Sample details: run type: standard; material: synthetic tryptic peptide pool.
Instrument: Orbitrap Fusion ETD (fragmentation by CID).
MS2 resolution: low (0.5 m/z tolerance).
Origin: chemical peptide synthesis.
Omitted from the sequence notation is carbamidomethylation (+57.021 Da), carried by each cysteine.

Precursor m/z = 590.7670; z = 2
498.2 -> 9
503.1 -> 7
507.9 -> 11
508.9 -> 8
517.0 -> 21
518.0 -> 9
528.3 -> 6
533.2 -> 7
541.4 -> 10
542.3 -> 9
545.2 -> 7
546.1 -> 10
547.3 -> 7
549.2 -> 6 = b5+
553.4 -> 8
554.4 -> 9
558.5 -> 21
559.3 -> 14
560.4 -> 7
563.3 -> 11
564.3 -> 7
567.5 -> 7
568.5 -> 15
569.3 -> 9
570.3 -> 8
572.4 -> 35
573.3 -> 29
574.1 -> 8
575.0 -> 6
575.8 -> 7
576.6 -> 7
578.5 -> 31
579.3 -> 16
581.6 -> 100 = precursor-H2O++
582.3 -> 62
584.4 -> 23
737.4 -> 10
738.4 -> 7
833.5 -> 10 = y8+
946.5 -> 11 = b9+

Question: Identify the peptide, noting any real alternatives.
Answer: M(ox)EANSGRLASE
Probability correct: 95%

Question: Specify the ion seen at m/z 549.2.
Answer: m/z 549.2 is due to b5+, that is, the first 5 residues (MEANS), charge 1+.

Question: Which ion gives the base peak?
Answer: m/z 581.6, ion precursor-H2O++, the whole peptide after loss of water.

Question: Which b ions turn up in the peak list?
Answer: b5 and b9.